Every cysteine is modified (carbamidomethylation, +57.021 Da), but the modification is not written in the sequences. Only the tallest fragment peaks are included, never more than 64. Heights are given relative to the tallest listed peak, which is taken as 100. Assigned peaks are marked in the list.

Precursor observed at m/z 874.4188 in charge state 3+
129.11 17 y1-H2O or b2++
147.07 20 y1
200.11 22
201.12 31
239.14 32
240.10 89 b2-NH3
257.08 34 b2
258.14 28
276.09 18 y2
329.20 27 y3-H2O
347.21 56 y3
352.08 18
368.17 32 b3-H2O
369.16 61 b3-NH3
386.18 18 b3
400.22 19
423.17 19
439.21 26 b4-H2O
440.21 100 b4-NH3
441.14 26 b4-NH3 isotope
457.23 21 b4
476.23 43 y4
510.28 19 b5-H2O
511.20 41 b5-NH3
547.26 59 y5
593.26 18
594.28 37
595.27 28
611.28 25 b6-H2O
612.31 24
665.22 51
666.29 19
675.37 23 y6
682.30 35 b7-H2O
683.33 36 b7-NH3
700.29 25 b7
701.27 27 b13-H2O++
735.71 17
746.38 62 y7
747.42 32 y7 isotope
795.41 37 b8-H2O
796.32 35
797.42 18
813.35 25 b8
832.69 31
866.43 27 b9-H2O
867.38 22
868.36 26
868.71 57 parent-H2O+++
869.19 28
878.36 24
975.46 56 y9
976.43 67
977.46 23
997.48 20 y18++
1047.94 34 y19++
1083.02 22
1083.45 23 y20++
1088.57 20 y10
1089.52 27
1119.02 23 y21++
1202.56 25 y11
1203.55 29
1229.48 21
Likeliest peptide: QQEAATALAEQQQNLTQAQAEAEK with a sodium ion in place of a proton (+21.982 Da) (unlocalised)
Reliability: good
Taxon: Trichodesmium erythraeum

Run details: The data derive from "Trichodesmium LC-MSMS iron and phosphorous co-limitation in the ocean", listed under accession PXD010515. organism=Trichodesmium erythraeum IMS101. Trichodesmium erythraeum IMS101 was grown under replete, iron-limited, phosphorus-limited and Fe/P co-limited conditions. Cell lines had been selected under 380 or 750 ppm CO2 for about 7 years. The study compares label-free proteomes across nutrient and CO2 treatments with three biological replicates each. Experimental condition: strain: IMS101. Peptides were generated by digestion with trypsin. The measurements were made on Orbitrap Fusion. MS2 resolution: low (0.5 m/z tolerance).